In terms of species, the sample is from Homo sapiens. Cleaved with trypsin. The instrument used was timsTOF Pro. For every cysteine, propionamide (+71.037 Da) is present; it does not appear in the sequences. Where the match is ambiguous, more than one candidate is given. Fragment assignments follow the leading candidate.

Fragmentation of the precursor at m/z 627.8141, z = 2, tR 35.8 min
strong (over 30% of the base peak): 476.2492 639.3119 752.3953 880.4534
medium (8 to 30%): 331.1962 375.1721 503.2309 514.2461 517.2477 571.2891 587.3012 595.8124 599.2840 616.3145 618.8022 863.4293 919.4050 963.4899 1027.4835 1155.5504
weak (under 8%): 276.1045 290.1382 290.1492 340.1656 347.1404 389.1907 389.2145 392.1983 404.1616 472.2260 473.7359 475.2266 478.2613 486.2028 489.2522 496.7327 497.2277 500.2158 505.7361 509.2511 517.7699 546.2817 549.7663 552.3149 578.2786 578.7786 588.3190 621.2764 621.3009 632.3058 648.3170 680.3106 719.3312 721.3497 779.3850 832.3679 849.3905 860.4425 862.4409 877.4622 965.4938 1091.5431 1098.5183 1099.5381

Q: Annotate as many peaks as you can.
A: internal M(ox)Q = 276.1045; y2 = 290.1492; internal AM(ox)Q = 347.1404; b4 = 375.1721; y3 = 389.2145; internal GAM(ox)Q = 404.1616; y4 = 476.2492; b5-NH3 = 486.2028; b5 = 503.2309; y8-NH3++ = 505.7361; y8++ = 514.2461; y9-CH4SO++ = 517.7699; y10-CH4SO++ = 546.2817; y9++ = 549.7663; b6-CH4SO = 552.3149; y10++ = 578.2786; y10++ isotope = 578.7786; a6 = 588.3190; precursor-CH4SO++ = 595.8124; b6-NH3 = 599.2840; b6 = 616.3145; precursor-H2O++ = 618.8022; y5-H2O = 621.3009; y5 = 639.3119; y6 = 752.3953; b7 = 779.3850; b8-NH3 = 849.3905; y7-H2O = 862.4409; y7-NH3 = 863.4293; y7 = 880.4534; y8-CH4SO = 963.4899; b9 = 965.4938; y8 = 1027.4835; y9 = 1098.5183; y10 = 1155.5504

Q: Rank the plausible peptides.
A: {"VGAM(ox)QLYSVDR": 0.99}

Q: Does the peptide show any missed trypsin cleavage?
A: The peptide contains none.